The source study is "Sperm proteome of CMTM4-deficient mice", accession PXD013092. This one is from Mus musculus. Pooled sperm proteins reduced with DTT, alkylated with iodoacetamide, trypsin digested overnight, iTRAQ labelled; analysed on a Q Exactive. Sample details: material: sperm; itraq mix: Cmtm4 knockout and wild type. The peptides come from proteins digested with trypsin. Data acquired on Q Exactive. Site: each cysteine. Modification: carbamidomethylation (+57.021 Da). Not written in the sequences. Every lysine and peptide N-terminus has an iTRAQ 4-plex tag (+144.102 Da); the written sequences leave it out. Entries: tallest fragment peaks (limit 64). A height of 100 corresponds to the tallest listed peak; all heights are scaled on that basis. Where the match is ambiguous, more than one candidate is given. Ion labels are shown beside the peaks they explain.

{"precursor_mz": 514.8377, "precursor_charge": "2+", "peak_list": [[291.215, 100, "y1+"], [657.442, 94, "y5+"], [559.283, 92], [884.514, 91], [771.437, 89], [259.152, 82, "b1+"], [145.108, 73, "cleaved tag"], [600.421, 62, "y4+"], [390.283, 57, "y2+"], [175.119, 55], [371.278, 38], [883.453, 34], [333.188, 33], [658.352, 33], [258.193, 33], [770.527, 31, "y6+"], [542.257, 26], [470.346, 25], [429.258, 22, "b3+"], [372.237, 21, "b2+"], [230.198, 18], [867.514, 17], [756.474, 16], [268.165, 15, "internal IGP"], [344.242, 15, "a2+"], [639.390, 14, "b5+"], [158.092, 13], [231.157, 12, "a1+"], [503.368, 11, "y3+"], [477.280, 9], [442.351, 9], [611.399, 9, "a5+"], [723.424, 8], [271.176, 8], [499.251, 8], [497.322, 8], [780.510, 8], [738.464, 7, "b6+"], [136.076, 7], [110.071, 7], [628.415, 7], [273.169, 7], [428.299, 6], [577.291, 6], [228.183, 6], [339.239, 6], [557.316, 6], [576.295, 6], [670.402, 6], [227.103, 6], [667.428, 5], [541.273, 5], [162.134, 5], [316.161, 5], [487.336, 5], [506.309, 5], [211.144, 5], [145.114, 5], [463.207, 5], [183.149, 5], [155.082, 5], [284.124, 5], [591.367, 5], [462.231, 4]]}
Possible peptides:
  NIGPLVK, 0.99
Mods: only the fixed ones | Elemental formula: C42[13C]6H85N11[15N]2O11 | Calculated monoisotopic mass: 1027.6634 Da | Mass error: -2.4 ppm | Share of listed intensity explained: 43% | Bond coverage: 6 of 6 | Source protein: NADH-ubiquinone oxidoreductase 75 kDa subunit, mitochondrial (Ndufs1, Q91VD9)